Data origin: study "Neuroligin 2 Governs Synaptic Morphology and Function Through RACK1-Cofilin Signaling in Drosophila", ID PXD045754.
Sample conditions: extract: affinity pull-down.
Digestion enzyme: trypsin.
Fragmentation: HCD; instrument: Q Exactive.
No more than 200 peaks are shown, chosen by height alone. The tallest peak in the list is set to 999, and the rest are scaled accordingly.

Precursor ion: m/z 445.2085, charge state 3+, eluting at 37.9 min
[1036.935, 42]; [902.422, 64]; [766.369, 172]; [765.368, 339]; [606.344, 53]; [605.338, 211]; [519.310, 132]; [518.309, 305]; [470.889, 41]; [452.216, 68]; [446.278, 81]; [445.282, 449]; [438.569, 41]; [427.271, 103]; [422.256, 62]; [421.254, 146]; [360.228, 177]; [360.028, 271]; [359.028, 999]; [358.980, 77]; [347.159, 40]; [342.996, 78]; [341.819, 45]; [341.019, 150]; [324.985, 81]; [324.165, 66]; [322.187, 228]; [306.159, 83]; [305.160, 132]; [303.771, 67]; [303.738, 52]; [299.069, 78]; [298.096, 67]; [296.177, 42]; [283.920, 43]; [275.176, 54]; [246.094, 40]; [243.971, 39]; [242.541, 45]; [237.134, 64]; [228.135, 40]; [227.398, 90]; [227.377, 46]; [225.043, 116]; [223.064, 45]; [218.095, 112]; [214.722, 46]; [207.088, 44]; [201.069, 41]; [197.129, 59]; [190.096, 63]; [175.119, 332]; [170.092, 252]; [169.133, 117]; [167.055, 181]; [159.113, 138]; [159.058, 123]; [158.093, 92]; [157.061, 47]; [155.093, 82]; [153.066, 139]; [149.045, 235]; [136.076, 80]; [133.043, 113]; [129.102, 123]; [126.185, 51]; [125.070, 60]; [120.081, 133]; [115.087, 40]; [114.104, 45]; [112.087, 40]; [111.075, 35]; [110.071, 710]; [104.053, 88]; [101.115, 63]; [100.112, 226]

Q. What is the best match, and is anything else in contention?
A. NMSVHC[Carbamidomethyl]SPVFR
Chance of being right: 99%

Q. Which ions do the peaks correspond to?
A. 175.119 y1, 322.187 y2, 421.254 y3, 518.309 y4, 605.338 y5, 765.368 y6, 902.422 y7, 246.094 b2, 158.093 y1-NH3, 305.160 y2-NH3, 218.095 a2, 324.165 int. SVH, 104.053 imm(M), 110.071 imm(H), 112.087 imm(R-NH3), 120.081 imm(F), 133.043 imm(C(cam)), 111.075 imm(H)+i, 422.256 y3+i, 519.310 y4+i, 606.344 y5+i, 766.369 y6+i

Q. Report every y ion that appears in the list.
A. y1, y2, y3, y4, y5, y6 and y7.

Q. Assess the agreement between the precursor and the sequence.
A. -2.3 ppm, based on a calculated m/z of 445.2095.

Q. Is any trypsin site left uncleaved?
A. Zero.